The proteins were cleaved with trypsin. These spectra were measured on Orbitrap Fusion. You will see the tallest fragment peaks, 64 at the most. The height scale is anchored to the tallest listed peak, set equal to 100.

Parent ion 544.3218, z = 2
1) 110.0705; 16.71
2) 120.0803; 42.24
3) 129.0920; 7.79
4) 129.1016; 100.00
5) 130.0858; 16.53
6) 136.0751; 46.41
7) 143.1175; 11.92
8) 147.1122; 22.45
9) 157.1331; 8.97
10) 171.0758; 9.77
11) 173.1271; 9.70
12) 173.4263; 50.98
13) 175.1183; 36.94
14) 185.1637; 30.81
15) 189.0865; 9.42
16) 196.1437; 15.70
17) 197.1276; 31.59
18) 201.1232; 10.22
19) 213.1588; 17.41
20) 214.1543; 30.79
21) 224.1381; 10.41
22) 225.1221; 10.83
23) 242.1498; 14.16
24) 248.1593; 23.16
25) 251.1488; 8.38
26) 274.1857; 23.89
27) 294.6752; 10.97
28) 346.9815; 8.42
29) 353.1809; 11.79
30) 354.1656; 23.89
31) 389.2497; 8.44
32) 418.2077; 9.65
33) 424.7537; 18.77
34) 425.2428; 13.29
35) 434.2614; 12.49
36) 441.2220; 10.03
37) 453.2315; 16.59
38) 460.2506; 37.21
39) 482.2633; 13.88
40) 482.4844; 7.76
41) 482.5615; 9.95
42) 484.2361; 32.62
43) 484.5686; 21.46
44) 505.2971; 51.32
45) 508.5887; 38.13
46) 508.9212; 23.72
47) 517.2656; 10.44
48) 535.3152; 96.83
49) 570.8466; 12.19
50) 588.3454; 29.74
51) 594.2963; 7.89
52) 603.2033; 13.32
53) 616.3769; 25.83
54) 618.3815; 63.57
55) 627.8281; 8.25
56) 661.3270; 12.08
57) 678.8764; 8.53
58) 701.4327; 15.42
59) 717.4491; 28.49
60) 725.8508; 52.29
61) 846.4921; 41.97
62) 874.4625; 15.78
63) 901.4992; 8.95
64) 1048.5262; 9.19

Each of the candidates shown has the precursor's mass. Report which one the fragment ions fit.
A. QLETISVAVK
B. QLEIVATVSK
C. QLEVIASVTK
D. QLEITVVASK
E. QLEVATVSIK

C, peptide QLEVIASVTK.

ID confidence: 99%
Fragment ions: 129.10 -> y1-H2O; 130.09 -> y1-NH3; 147.11 -> y1; 214.15 -> a2; 224.14 -> b2-H2O; 225.12 -> b2-NH3; 242.15 -> b2; 248.16 -> y2; 353.18 -> b3-H2O; 354.17 -> b3-NH3; 434.26 -> y4; 453.23 -> b4-NH3; 505.30 -> y5; 535.32 -> precursor-H2O²⁺; 618.38 -> y6; 717.45 -> y7; 846.49 -> y8